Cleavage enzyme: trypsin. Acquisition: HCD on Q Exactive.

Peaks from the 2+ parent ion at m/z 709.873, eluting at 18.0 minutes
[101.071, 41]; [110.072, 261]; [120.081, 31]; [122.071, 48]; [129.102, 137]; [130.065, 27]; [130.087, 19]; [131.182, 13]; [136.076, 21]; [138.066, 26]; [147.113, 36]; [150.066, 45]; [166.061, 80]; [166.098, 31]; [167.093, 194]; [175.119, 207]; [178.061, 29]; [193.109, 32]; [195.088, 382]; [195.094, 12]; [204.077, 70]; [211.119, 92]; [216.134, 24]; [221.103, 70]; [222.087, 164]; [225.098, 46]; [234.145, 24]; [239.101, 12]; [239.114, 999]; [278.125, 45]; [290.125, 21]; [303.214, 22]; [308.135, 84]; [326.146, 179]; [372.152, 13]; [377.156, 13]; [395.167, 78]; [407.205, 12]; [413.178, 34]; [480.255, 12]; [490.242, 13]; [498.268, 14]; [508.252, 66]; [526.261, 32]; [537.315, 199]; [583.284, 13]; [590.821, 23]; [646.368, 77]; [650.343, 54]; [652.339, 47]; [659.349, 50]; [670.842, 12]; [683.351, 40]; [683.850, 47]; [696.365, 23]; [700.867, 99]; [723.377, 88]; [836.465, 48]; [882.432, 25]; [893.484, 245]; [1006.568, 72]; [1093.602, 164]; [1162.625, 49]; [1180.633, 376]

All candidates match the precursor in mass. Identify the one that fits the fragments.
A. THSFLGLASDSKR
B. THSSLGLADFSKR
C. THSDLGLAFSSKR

The answer is B. Totals of matched b and y ions: 8 for A, 19 for B and 8 for C.

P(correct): 0.99
Ions assigned: {"immonium H": 110.07, "immonium F": 120.08, "y1": 175.12, "a2": 211.12, "internal SK": 216.13, "b2-H2O": 221.10, "internal HS": 225.10, "b2": 239.11, "y2": 303.21, "b3-H2O": 308.14, "b3": 326.15, "b4-H2O": 395.17, "b4": 413.18, "a5": 498.27, "b5-H2O": 508.25, "b5": 526.26, "y4": 537.32, "b6": 583.28, "y11++": 590.82, "y12-H2O++": 650.34, "y5": 652.34, "y12++": 659.35, "b7": 696.37, "precursor-H2O++": 700.87, "y6": 723.38, "y7": 836.47, "b9": 882.43, "y8": 893.48, "y9": 1006.57, "y10": 1093.60, "y11-H2O": 1162.63, "y11": 1180.63}